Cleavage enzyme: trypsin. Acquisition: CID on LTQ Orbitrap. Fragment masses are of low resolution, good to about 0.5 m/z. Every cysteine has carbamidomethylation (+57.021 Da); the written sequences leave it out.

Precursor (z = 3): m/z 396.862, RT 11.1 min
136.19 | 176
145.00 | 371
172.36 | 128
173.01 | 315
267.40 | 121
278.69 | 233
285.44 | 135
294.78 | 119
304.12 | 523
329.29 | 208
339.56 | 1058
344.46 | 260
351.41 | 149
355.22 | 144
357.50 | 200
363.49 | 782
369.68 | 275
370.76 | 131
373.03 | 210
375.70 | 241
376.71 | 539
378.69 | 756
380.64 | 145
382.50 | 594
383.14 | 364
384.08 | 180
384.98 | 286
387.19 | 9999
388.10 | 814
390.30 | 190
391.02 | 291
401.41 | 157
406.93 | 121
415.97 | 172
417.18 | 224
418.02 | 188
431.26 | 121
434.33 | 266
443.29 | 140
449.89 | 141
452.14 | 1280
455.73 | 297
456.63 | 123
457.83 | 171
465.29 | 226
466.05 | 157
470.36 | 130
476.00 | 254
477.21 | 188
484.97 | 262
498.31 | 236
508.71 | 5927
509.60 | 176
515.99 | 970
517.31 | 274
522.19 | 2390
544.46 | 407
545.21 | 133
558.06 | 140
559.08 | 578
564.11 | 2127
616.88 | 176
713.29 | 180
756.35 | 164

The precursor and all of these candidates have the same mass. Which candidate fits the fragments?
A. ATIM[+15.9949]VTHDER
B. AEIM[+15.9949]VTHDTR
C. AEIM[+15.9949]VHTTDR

A, peptide ATIM[+15.9949]VTHDER. How many b and y ions match? 10 for A, 2 for B and 3 for C.

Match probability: 0.99
Peak identities: 145.00: a2, 173.01: b2, 278.69: y4^2, 304.12: y2, 329.29: y5^2, 339.56: y8^3, 378.69: y6^2, 452.14: y7^2, 508.71: y8^2